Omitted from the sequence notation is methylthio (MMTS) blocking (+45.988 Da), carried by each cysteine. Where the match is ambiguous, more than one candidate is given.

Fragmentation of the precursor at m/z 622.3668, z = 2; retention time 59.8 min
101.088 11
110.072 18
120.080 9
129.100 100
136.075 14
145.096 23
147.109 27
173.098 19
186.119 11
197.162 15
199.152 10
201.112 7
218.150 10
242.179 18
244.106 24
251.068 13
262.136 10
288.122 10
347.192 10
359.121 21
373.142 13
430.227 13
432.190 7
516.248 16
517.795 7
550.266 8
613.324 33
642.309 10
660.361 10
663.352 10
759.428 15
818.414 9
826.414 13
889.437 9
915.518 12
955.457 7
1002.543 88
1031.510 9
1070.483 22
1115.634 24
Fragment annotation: y3+ = 347.19; y6+ = 660.36; y7+ = 759.43; y9+ = 915.52; y10+ = 1002.54; y11+ = 1115.63
What it could be:
#1 KISGVVLAEAEK (confidence 0.99)
Elemental formula: C55H98N14O18; Calculated mass: 1242.7184 Da; Matched intensity: 22%; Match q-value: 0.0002; Precursor neutral mass: 1242.719 Da

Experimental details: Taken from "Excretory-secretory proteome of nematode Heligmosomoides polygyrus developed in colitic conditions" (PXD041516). This one is from Heligmosomoides polygyrus bakeri. Sample conditions: material: excretory-secretory products; time: L4 stage (6 days post infection). Proteins were proteolysed with trypsin. The instrument used was LTQ Orbitrap Elite.